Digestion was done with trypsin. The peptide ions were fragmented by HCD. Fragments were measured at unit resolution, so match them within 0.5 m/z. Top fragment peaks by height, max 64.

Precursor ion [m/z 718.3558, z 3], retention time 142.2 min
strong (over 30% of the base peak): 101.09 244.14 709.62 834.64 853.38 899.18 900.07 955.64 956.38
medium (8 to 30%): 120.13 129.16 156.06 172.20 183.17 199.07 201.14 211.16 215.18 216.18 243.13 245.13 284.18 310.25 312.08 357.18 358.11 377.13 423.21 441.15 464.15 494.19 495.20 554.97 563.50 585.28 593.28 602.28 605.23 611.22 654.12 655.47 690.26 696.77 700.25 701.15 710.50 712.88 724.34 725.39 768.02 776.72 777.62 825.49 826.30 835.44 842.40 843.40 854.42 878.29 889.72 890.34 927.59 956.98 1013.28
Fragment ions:
- 101.09: a1
- 120.13: Imm-F
- 129.16: b1 or y1-H2O
- 244.14: b2
- 357.18: b3
- 377.13: y3
- 464.15: y4
- 585.28: b10-H2O^2
- 593.28: y5-H2O
- 611.22: y5
- 724.34: y6
- 725.39: y6+i
- 834.64: y14^2
- 843.40: b7
- 853.38: y7
- 854.42: y7+i
- 899.18: y15^2
- 955.64: y16^2
- 1013.28: y17^2
Proposed peptide: (cam)-ADIEDELDKTIELFSTEK
Match probability: 45%
Also possible: AD(cam)IEDELDKTIELFSTEK - 40%
Neutral mass: 2152.046 Da